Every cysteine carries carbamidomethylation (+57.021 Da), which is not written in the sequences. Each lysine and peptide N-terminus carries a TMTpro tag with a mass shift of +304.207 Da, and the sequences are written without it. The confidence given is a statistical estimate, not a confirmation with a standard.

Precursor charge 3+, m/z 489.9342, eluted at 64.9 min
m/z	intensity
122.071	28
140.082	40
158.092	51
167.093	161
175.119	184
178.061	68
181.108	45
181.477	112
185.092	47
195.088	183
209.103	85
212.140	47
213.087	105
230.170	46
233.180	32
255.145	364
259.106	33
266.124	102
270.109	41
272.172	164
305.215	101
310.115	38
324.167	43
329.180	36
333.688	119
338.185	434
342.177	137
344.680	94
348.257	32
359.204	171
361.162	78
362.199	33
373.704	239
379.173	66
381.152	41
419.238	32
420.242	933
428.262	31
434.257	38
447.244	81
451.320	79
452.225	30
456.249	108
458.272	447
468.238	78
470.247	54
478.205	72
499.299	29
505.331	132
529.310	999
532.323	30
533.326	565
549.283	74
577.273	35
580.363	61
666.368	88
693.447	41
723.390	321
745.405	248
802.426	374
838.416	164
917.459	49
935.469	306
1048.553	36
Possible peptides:
* DLPDGHAVSPR - 0.99
Error: +0.4 ppm | Intensity explained: 77% | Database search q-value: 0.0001 | From protein: Calmodulin-regulated spectrin-associated protein 3 (Camsap3, Q80VC9) | Position in protein: 326-336 | Taxon: Mus musculus | Measured neutral mass: 1466.781 Da
Assignments:
y5 529.310
b1 420.242
b2 533.326
y4 458.272
b5 802.426
y2-17 255.145
y7 723.390
y9 935.469
b4 745.405
y1 175.119
int GH 195.088
y3 359.204
y8 838.416
y2 272.172
int GH-28 167.093
y3-17 342.177
a2 505.331
y6^2+ 333.688
int PD 213.087
int GHA 266.124
whole tag 305.215
y6 666.368
int HA 209.103
y9^2+ 468.238
int PDGHA 478.205
b6^2+ 470.247
y1-17 158.092
y9-18 917.459
int SP 185.092
int HA-28 181.108
int PDG 270.109
int DGHA 381.152
int DGH 310.115
y10 1048.553
int PDGHAV 577.273
y7^2+ 362.199

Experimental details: The study's record names Homo sapiens and Mus musculus. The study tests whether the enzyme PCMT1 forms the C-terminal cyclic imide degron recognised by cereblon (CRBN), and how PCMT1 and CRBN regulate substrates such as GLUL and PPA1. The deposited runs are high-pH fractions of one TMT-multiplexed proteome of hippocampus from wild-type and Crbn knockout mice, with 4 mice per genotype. Digest: trypsin. The instrument was Orbitrap Eclipse, and the fragmentation method was HCD.